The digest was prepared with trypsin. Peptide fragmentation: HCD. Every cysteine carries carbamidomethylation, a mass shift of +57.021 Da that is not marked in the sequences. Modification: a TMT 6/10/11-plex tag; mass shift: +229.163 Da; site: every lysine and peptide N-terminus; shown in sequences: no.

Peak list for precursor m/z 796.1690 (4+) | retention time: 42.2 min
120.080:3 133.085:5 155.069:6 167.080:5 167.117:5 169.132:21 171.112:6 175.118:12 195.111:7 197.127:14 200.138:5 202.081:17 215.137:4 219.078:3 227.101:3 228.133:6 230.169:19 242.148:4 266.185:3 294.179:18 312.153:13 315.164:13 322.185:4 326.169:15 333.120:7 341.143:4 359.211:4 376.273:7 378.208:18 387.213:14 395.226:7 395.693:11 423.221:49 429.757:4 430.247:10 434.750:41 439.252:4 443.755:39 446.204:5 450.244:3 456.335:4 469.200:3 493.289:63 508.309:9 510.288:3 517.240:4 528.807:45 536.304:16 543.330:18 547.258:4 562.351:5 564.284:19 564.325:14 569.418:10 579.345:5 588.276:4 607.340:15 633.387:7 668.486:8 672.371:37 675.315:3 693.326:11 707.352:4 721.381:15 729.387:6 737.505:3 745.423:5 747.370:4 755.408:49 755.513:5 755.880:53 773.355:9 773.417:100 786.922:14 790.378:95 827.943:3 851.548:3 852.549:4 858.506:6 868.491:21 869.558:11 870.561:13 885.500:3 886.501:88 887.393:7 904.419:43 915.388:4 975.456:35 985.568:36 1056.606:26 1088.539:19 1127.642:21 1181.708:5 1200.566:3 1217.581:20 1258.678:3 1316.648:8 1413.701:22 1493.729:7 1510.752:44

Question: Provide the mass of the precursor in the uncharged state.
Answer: It comes to 3180.647 Da, via (m/z − 1.00728) × 4.

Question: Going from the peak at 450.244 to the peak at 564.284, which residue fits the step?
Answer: The gap comes to 114.040. The residue that fits is asparagine (N), residue mass 114.043.

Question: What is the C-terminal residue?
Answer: Arginine (R)

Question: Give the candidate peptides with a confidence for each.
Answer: EAIETIVAAMSNLVPPVELANPENQFR
Est. probability: 0.99

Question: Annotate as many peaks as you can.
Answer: b5+ 773.417; y6+ 790.378; b6+ 886.501; y13++ 755.880; b5-H2O+ 755.408; internal PPVE 423.221; y13+ 1510.752; y7+ 904.419; b4+ 672.371; b7+ 985.568; y8+ 975.456; b8+ 1056.606; y12+ 1413.701; internal VP-CO 169.132; b6-H2O+ 868.491; b9+ 1127.642; y10+ 1217.581; y9+ 1088.539; y4+ 564.284; cleaved tag 230.169; internal VPP 294.179; b3+ 543.330; internal SN 202.081; internal PPVEL 536.304; internal PVE 326.169; internal PPVELA 607.340; internal VP 197.127; internal SNL 315.164; y1+ 175.118; y6++ 395.693; y5+ 693.326; b2+ 430.247; y6-NH3+ 773.355; y11+ 1316.648; y13-NH3+ 1493.729; internal MSN 333.120; y7-NH3+ 887.393; internal PP 195.111; a6+ 858.506; internal VA 171.112; internal NL 228.133; internal NL-CO 200.138; internal PP-CO 167.117; a5+ 745.423; internal MSNL 446.204; y2+ 322.185; b1+ 359.211; y4-NH3+ 547.258; internal PVEL 439.252; internal TI 215.137; y13-NH3++ 747.370; internal VAA 242.148; y12++ 707.352; internal NPE 341.143; internal PENQ 469.200; b10+ 1258.678; y3+ 450.244; F immonium 120.080; internal PVELA 510.288; y5-H2O+ 675.315; y10-NH3+ 1200.566; internal MS 219.078; internal PE 227.101

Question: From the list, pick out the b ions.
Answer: b1, b2, b3, b4, b5, b6, b7, b8, b9 and b10.

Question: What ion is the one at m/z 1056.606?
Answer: That's b8+ at m/z 1056.606, in other words the first 8 residues (EAIETIVA), charge 1+.

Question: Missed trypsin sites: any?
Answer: No missed cleavages.